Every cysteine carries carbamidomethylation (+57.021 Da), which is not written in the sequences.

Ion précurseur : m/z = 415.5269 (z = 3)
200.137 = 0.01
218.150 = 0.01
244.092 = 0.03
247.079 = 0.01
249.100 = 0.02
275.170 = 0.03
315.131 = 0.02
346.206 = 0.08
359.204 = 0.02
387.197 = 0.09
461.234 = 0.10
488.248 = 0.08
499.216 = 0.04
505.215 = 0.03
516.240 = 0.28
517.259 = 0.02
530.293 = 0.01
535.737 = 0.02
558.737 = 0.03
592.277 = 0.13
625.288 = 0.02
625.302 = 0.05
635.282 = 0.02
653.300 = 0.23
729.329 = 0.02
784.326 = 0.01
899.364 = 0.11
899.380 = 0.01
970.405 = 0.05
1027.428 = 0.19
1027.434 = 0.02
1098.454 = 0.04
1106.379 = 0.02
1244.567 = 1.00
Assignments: 200.137 = y2-H2O, 218.150 = y2, 244.092 = DAG internal, 275.170 = y3, 315.131 = DAGA internal, 346.206 = y4, 359.204 = a3, 387.197 = b3, 461.234 = y5, 488.248 = a4, 499.216 = b4-NH3, 505.215 = b9-H2O++, 516.240 = b4, 535.737 = y10-H2O++, 592.277 = y6, 625.302 = a5, 635.282 = b5-H2O, 653.300 = b5, 729.329 = y7, 784.326 = b6, 899.364 = b7, 970.405 = b8, 1027.428 = b9, 1098.454 = b10, 1244.567 = p
Plausible peptides:
  RTEEHMDAGAK (confident)
Mass error: -2.1 ppm
Matched intensity: 94%
Backbone bonds with an ion: 8 of 10
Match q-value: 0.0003
Order not shown by the fragments: R1-E3

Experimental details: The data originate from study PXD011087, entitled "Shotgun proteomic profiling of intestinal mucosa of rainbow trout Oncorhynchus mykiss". The analysed material came from Oncorhynchus mykiss. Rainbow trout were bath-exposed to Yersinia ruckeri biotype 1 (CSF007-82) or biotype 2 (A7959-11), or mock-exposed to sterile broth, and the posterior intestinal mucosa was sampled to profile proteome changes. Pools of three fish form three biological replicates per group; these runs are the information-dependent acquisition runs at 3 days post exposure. Conditions of this sample: material: posterior intestinal mucosa; treatment: Yersinia ruckeri biotype 2 (A7959-11) bath exposure; time: 3 days post exposure; extract: FASP tryptic digest. Proteolysis: trypsin. The mass spectrometer used for acquisition was TripleTOF 5600.